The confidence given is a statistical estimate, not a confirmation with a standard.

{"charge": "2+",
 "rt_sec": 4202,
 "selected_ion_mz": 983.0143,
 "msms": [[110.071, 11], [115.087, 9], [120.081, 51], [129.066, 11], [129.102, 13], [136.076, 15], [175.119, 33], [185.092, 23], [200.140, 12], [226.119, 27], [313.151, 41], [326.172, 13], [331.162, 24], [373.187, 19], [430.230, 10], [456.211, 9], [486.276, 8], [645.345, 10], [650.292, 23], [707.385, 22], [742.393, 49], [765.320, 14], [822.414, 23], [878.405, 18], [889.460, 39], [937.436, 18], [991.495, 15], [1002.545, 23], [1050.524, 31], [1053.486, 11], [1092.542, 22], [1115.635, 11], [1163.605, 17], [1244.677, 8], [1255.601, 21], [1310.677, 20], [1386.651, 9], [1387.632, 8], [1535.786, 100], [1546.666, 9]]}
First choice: TTQVPQFILDDFIQSGR
Assignment confidence: strong
Molecular formula: C88H137N23O28; Calculated mass: 1964.0003 Da; Bond coverage: 9 of 16; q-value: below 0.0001; Taxon: Oryctolagus cuniculus; Precursor neutral mass: 1964.014 Da
Fragment assignments:
175.12 y1
707.39 y6
822.41 y7
937.44 y8
1050.52 y9
1163.61 y10
1310.68 y11
1535.79 y13
331.16 b3
430.23 b4
185.09 b2-18
313.15 b3-18
226.12 internal-PQ
373.19 internal-PQF
486.28 internal-PQFI
120.08 imm(F)
Further peaks fit a co-eluting peptide: AAFEC[Carbamidomethyl]MYTLLDSC[Carbamidomethyl]LDR, charge 2, m/z 982.93; its peaks: y5 650.29, y6 765.32, y7 878.41, y8 991.50, y9 1092.54, y10 1255.60, y11 1386.65, y12 1546.67

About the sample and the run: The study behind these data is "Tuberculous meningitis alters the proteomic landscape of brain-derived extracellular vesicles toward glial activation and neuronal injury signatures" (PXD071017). Derived from Oryctolagus cuniculus. Digestion enzyme: trypsin. Instrument for these spectra: Orbitrap Exploris 240.